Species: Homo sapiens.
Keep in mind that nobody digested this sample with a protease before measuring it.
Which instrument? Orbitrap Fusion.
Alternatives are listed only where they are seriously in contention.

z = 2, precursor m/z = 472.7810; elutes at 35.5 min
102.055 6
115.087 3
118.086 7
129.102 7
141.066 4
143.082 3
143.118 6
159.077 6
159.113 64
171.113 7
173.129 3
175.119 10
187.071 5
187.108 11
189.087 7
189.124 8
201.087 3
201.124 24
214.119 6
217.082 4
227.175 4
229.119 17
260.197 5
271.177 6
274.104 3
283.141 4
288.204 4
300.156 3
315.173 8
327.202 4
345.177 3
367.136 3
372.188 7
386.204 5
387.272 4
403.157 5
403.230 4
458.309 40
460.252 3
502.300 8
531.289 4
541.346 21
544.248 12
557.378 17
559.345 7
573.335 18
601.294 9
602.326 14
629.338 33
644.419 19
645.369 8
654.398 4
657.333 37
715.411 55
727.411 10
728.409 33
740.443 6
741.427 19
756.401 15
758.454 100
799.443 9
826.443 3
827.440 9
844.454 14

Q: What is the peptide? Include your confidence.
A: SVNSVAVLR
Reliability: high

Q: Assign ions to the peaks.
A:
mz,ion
175.119,y1
288.204,y2
387.272,y3
458.309,y4
557.378,y5
758.454,y7
187.108,b2
271.177,y2-NH3
740.443,y7-H2O
741.427,y7-NH3
283.141,b3-H2O
159.113,a2
372.188,int NSVA